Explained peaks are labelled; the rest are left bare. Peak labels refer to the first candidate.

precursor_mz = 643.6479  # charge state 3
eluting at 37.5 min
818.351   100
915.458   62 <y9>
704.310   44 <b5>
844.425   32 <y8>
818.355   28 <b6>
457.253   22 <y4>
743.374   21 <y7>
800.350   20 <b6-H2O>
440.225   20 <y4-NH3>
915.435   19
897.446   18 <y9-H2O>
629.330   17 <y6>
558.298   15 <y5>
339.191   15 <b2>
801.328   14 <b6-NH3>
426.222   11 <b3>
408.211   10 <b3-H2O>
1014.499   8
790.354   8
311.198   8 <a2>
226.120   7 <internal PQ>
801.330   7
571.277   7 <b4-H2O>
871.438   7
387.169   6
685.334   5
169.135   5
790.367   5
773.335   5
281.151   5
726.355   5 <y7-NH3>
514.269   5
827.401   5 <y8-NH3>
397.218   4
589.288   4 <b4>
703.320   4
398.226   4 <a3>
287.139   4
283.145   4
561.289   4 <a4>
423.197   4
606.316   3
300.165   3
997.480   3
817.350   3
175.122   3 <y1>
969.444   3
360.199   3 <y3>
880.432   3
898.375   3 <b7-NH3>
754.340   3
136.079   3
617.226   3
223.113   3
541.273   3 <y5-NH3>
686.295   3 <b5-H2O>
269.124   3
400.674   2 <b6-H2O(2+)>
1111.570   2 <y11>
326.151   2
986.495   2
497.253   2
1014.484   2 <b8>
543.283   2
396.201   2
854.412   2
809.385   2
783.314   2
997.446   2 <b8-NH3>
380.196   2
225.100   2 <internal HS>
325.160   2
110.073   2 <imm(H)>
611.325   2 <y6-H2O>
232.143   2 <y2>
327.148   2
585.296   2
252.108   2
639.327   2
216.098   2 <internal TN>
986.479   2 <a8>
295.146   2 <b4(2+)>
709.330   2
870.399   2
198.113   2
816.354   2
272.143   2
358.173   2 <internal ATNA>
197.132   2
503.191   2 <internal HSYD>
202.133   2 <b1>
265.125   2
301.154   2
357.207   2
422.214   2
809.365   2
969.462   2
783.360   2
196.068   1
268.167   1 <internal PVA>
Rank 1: [+144.1021]-GHSYDNPVATNATPQGR (confidence 99%)
Mods: an iTRAQ 4-plex tag on the N-terminus | Intensity explained: 60% | Backbone bonds with an ion: 15 of 16 | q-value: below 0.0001 | Neutral mass: 1927.922 Da

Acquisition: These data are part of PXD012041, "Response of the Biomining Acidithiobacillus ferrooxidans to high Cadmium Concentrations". Species: Acidithiobacillus ferrooxidans ATCC 53993. Sample details: strain: ATCC 53993; material: cells; itraq mix: control (114), adapted to 100 mM CdSO4 (115), 60 min shock in 75 mM CdSO4 (116). The digest was prepared with trypsin. The spectra were recorded on TripleTOF 5600.